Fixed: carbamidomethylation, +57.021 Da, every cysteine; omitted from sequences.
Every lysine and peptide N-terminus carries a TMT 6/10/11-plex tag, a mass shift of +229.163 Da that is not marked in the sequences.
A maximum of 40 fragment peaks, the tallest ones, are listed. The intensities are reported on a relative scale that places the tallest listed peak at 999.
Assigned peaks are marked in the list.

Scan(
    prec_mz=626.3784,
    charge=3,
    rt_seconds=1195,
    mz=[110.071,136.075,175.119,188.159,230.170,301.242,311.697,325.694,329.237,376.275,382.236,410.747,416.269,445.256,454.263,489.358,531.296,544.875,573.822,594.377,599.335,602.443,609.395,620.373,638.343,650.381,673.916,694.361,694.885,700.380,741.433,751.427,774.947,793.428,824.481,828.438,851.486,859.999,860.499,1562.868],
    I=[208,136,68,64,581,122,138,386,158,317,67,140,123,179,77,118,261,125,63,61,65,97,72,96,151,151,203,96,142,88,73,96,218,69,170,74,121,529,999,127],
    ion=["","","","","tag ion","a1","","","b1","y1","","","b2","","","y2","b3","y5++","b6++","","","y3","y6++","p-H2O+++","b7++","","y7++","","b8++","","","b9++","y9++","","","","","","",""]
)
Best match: VSDEEKELIK (99%)
Formula: C75[13C]12H148N15[15N]3O26
Precursor error: +0.4 ppm
Explained intensity: 42%
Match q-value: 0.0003
Species: Gallus gallus
Neutral mass: 1876.113 Da
Order taken from the database: none

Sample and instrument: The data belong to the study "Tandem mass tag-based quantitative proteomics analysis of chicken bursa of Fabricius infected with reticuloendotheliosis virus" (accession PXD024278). Organism(s): Gallus gallus. The sample: strain: specific-pathogen-free chicken; material: bursa of Fabricius; fraction: 5. Proteolysis was carried out with trypsin. The spectra come from Q Exactive Plus, and fragmentation was by HCD.